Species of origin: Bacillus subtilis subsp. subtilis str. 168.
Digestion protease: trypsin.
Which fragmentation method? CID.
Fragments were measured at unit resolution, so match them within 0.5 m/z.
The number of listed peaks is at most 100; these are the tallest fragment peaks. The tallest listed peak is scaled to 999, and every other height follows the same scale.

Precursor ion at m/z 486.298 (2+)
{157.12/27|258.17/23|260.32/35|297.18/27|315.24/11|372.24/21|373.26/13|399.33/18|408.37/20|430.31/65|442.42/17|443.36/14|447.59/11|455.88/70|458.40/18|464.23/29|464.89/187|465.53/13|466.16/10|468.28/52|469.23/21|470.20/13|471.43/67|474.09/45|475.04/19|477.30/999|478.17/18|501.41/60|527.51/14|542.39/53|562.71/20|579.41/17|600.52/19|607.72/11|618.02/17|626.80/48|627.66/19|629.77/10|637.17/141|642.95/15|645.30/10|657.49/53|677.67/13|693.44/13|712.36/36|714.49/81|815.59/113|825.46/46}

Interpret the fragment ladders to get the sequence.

From precursor m/z 486.298 and charge 2+, the neutral mass comes to 970.581 Da.

y series read C-terminus first; origin at water plus a proton (19.018):
y2 260.32: +241.30 = maybe K/Q + L/I; order not shown
y4 430.31: +169.99 = maybe A + V, or G + L/I; order not shown
y5 501.41: +71.10 = A
y ion 657.49: +156.08 = maybe R, or G + V; order not shown
y ion 714.49: +57.00 = G
y ion 815.59: +101.10 = T
Delta mass, final y ion to intact peptide (MH+): 156.00 = maybe R, or G + V; order not shown

Take a proton (1.007) as the start and read the b series from the N-terminus:
b ion 157.12: +156.11 = maybe R, or G + V; order not shown
b ion 258.17: +101.05 = T
b ion 372.24: +114.07 = a mass that would fit N, or G + G
b ion 471.43: +99.19 = V
b ion 542.39: +70.96 = A
b ion 712.36: +169.97 = maybe A + V, or G + L/I; order not shown
b ion 825.46: +113.10 = L/I
From the final b ion to the whole peptide (MH+ minus water): 128.12 = K/Q

Across the two ladders, b 372.24 to the complement of y 657.49: 57.13 = G

These steps get as far as {156.11}TGGVA{169.97}L(K/Q), leaving the gaps open. Read L as L or I.

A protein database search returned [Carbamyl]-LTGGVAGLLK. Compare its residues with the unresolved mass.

[Carbamyl]-L accounts for the 156.11 gap (calc. 156.090).
GL accounts for the 169.97 gap (calc. 170.106).
Calculated mass 970.581 Da; observed 970.581 Da.

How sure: high, 90%
Fragment assignments:
precursor-H2O 2+: 477.30
y9: 815.59
y8: 714.49
b5: 471.43
y4: 430.31
y5: 501.41
b6: 542.39
y7: 657.49
b9: 825.46
b8: 712.36
y2: 260.32
b3-H2O: 297.18
b1: 157.12
b2: 258.17
b4: 372.24